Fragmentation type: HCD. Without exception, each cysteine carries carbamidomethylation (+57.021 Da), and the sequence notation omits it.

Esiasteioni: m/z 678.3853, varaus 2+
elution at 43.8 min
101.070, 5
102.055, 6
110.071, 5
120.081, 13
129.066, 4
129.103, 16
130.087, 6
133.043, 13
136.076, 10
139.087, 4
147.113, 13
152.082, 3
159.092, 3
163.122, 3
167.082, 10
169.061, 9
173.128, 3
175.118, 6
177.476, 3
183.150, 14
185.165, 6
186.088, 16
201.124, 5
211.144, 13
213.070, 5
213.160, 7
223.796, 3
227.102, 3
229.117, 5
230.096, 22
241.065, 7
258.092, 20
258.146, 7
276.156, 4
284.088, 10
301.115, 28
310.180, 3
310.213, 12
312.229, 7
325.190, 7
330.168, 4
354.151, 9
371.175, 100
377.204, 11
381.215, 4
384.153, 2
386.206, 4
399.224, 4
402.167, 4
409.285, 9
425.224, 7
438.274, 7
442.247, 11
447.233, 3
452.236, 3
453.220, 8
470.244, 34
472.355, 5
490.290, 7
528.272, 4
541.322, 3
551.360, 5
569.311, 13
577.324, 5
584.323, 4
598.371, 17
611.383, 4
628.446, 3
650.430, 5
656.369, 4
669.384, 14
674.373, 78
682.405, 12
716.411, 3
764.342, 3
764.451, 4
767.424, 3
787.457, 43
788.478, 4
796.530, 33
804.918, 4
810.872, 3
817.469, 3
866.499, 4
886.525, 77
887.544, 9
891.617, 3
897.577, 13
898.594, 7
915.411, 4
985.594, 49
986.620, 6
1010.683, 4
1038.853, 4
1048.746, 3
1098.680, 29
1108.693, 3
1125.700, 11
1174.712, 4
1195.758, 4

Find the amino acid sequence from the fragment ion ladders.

Given a precursor m/z of 678.3853 and a charge of 2+, the neutral mass equals 1354.756 Da.

y series, C-terminal end first, starting from the mass of water plus a proton (19.018):
y1 147.113: +128.095 = K
y2 276.156: +129.043 = E
y3 377.204: +101.048 = T
y4 490.290: +113.086 = L/I
y5 577.324: +87.034 = S
y6 674.373: +97.049 = P
y7 787.457: +113.084 = L/I
y8 886.525: +99.068 = V
y9 985.594: +99.069 = V
y10 1098.680: +113.086 = L/I
Delta mass, final y ion to intact peptide (MH+): 257.08 = a gap that may be C(+57.02) + P, or E + Q (this step gives no order)

b series, read from the N-terminus, beginning at a proton (1.007):
b2 258.092: +257.085 = a gap that may be C(+57.02) + P, or E + Q (this step gives no order)
b3 371.175: +113.083 = L/I
b4 470.244: +99.069 = V
b5 569.311: +99.067 = V

Result: <257.085>LVVLPSLTEK, incomplete where a mass is shown. L = Leu or Ile.

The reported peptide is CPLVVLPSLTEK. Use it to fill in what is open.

The gap of 257.085 is C(cam)P, calculated 257.083.
Total: 1354.753 Da calculated, 1354.756 Da from the precursor.

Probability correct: 0.99
Annotated peaks: 102.055 [E immonium] | 129.103 [y1-H2O] | 130.087 [y1-NH3] | 133.043 [a1] | 147.113 [y1] | 173.128 [internal SL-CO] | 183.150 [internal PL-CO] | 185.165 [internal LV-CO] | 201.124 [internal SL] | 211.144 [internal PL] | 213.160 [internal LV] | 230.096 [a2] | 258.092 [b2] | 258.146 [y2-H2O] | 276.156 [y2] | 310.213 [internal PLV] | 312.229 [internal LVV] | 371.175 [b3] | 377.204 [y3] | 399.224 [internal PSLT] | 409.285 [internal PLVV] | 442.247 [a4] | 452.236 [b4-H2O] | 470.244 [b4] | 490.290 [y4] | 541.322 [a5] | 569.311 [b5] | 577.324 [y5] | 598.371 [y11^2] | 656.369 [y6-H2O] | 669.384 [precursor-H2O^2] | 674.373 [y6] | 787.457 [y7] | 886.525 [y8] | 985.594 [y9] | 1098.680 [y10]